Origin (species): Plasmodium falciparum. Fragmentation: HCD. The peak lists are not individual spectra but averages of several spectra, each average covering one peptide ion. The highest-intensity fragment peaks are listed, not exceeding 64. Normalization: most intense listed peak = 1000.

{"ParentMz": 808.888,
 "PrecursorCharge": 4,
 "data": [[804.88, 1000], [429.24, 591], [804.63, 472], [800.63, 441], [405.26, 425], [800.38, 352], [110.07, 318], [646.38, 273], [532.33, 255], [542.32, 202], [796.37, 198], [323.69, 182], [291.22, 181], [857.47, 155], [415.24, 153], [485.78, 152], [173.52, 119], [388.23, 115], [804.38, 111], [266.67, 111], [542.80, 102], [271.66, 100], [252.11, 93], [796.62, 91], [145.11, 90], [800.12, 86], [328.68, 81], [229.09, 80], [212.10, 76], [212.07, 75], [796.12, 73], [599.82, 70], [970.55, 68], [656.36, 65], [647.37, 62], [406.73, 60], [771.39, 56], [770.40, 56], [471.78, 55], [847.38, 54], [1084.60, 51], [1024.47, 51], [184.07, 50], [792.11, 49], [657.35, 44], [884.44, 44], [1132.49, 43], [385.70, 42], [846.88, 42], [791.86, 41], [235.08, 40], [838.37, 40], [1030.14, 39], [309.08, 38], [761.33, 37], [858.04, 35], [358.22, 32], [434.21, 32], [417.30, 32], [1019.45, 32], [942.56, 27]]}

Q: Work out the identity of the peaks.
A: 291.22 -> y1, 405.26 -> y2, 542.32 -> y3, 271.66 -> y3^2, 656.36 -> y4, 328.68 -> y4^2, 770.40 -> y5, 385.70 -> y5^2, 884.44 -> y6, 846.88 -> y13^2, 417.30 -> b1, 532.33 -> b2, 266.67 -> b2^2, 646.38 -> b3, 323.69 -> b3^2, 857.47 -> b5, 429.24 -> b5^2, 970.55 -> b6, 485.78 -> b6^2, 1084.60 -> b7, 542.80 -> b7^2, 599.82 -> b8^2, 388.23 -> y2-17, 434.21 -> y6-17^2, 838.37 -> y13-17^2, 942.56 -> a6, 804.38 -> p-18^4, 804.63 -> p-17^4, 212.10 -> internal-NP, 229.09 -> internal-NN, 252.11 -> internal-NH, 110.07 -> immonium H, 145.11 -> whole tag, 647.37 -> b3 13C, 804.88 -> p-17^4 13C, 847.38 -> y13^2 13C

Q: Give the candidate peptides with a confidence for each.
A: (+144.10)-K(+144.10)DNPNINNNNNHNNTNNNNNNHNK(+144.10), probability 99%